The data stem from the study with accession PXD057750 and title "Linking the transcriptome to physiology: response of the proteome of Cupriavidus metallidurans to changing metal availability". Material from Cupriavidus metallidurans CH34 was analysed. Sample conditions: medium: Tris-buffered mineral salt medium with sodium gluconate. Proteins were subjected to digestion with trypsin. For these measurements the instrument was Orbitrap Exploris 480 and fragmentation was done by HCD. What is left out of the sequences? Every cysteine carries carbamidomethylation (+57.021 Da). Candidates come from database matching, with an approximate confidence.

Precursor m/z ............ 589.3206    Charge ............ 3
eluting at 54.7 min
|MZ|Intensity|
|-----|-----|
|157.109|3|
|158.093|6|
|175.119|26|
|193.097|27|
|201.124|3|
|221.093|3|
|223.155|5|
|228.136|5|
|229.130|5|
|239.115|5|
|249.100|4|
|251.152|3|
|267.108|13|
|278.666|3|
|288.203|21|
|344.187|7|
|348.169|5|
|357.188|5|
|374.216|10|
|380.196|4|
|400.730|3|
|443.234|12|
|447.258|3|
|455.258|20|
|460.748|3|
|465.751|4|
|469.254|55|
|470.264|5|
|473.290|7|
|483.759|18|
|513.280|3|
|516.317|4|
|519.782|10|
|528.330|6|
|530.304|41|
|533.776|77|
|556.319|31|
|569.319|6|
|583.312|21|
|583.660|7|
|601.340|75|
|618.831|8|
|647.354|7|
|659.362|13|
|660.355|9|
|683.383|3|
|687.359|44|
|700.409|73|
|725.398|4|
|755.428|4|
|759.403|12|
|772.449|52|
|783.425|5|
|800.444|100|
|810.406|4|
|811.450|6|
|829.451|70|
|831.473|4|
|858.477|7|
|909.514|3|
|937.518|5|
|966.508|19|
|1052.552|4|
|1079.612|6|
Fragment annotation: 175.119 y1+ | 374.216 y4+ | 473.290 y5+ | 530.304 y6+ | 601.340 y7+ | 700.409 y8+ | 829.451 y9+ | 966.508 y10+ | 483.759 y10++ | 158.093 b3++ | 443.234 b4+ | 556.319 b5+ | 278.666 b5++ | 687.359 b6+ | 344.187 b6++ | 800.444 b7+ | 400.730 b7++ | 937.518 b8+ | 469.254 b8++ | 533.776 b9++ | 583.312 b10++ | 618.831 b11++ | 157.109 y1-H2O+ | 229.130 y2-NH3+ | 357.188 y4-NH3+ | 513.280 y6-NH3+ | 683.383 y8-NH3+ | 811.450 y9-H2O+ | 783.425 b7-NH3+ | 460.748 b8-NH3++ | 659.362 a6+ | 772.449 a7+ | 909.514 a8+ | 223.155 int. LH-CO | 228.136 int. VAG | 239.115 int. HE-CO | 249.100 int. HE-H2O | 251.152 int. LH | 267.108 int. HE
First choice: RGTQLMLHEVAGVGAAR, 0.99
PTMs: none
Calculated monoisotopic mass: 1764.9417 Da
Precursor error: -1.0 ppm
Matched intensity: 82%
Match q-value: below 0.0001
Protein: Probable cytosol aminopeptidase (pepA, Q1LJJ6)